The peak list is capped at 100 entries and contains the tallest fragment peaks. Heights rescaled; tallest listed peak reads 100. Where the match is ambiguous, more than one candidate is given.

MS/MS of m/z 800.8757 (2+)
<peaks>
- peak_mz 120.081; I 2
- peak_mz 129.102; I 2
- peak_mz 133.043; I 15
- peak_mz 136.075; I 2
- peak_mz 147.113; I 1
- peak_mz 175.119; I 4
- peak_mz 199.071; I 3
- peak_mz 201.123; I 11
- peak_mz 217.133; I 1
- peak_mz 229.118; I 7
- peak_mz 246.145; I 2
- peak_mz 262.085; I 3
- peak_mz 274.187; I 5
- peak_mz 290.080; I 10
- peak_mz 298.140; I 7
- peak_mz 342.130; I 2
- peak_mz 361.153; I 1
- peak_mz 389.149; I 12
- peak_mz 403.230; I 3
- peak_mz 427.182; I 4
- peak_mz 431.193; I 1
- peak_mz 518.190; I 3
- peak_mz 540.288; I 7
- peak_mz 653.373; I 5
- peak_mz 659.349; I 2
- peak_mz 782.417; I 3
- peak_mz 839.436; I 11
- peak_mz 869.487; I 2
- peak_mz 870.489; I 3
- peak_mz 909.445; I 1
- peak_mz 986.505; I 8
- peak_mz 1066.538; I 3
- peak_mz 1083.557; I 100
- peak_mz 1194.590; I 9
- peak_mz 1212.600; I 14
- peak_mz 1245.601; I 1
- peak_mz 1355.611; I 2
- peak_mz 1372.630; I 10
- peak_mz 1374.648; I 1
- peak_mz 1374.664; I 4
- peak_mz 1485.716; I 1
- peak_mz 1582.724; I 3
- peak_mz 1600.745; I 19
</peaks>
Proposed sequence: DLC(+57.02)EPFGELHEVR
Estimated confidence: 50%
Other possibilities: DLC(+57.02)EPFGEIHEVR - 50%
Assignments for the leading candidate:
ion	m/z
immonium F	120.081
immonium C(cam)	133.043
y(1)	175.119
a(2)	201.123
b(2)	229.118
internal C(+57.02)E-CO	262.085
y(2)	274.187
internal C(+57.02)E	290.080
a(3)	361.153
b(3)	389.149
y(3)	403.230
internal EPFG	431.193
b(4)	518.190
y(4)	540.288
y(5)	653.373
y(6)	782.417
y(7)	839.436
y(8)	986.505
y(9)-NH3	1066.538
y(9)	1083.557
y(10)-H2O	1194.590
y(10)	1212.600
y(11)-NH3	1355.611
y(11)	1372.630
y(12)	1485.716
precursor	1600.745

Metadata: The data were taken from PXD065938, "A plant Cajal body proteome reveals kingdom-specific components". Source species: Nicotiana benthamiana. Protein cleavage by trypsin. Fragments with a clear isotope pattern were recalculated as singly charged ions.